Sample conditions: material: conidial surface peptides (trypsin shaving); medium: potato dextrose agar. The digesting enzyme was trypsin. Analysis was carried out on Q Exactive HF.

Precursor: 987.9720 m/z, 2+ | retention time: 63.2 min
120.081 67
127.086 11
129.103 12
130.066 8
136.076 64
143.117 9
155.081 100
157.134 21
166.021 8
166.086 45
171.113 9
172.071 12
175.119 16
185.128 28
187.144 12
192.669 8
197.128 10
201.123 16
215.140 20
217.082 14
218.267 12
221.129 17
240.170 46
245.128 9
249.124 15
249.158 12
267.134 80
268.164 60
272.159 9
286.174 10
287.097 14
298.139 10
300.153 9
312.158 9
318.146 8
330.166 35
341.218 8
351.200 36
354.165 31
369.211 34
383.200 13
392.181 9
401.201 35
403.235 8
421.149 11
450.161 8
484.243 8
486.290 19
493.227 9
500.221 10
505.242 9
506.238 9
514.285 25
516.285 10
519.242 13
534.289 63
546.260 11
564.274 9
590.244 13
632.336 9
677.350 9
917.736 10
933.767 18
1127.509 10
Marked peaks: 166.086 y1; 267.134 y2; 534.289 y5; 185.128 b2; 286.174 b3; 401.201 b4; 514.285 b5; 677.350 b6; 249.124 y2-18; 516.285 y5-18; 268.164 b3-18; 157.134 a2; 486.290 a5; 127.086 internal PG-28; 143.117 internal GI-28; 155.081 internal PG; 171.113 internal GI; 172.071 internal NG; 187.144 internal LT-28; 197.128 internal LT-18; 201.123 internal TV; 215.140 internal LT; 217.082 internal TD; 272.159 internal GIT; 287.097 internal NGD; 318.146 internal YPG; 330.166 internal LTD; 369.211 internal PGIT; 392.181 internal DLY; 450.161 internal NGDY; 493.227 internal TDLY; 120.081 imm F; 136.076 imm Y
Match: ALTDLYDTVNGDYPGITF
How sure: 0.90
Close rivals: none in contention
Modified residues: none; Cleavages seen: 8 of 17; Precursor neutral mass: 1973.929 Da; Termini: one end was not made by the enzyme; Residues whose order the peaks leave open: A1-L2, D7-Y13, P14-I16